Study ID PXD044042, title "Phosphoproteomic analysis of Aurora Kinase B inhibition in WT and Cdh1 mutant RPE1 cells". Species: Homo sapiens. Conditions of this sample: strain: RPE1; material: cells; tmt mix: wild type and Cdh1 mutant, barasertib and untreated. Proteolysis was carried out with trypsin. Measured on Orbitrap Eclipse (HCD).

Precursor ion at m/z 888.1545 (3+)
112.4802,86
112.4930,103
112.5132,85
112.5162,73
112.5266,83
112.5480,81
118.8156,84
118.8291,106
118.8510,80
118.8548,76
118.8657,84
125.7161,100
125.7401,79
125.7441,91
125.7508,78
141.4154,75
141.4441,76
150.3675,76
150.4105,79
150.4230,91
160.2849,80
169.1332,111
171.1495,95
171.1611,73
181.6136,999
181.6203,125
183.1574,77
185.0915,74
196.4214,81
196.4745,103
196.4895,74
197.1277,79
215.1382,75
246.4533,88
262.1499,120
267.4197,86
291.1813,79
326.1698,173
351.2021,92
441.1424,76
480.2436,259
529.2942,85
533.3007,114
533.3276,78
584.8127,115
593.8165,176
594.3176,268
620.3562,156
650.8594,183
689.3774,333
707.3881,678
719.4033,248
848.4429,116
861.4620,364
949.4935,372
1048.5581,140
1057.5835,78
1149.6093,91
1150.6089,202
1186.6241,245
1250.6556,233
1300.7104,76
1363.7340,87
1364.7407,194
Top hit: [+304.2071]-DLSSPGPVEILTTVTESVTGISR [very strong, 99%]
Chemical formula: C109[13C]7H197N27[15N]2O41
Matched intensity: 43%
Cleavages seen: 15 of 22
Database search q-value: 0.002
Cleavage: one end was not made by the enzyme
Stretches of unproven order: D1-L2, P5-G6, P7-V8, S17-V18, T19-I21, S22-R23
Ion assignments: 262.1499 y2, 326.1698 int PVE, 351.2021 y7-H2O^2, 480.2436 int PGPVE, 533.3007 y5, 533.3276 b2, 620.3562 b3, 689.3774 b4-H2O, 707.3881 b4, 719.4033 y7, 848.4429 y8, 861.4620 b6, 949.4935 y9, 1048.5581 y10, 1057.5835 b8, 1149.6093 y11, 1186.6241 b9, 1250.6556 y12, 1363.7340 y13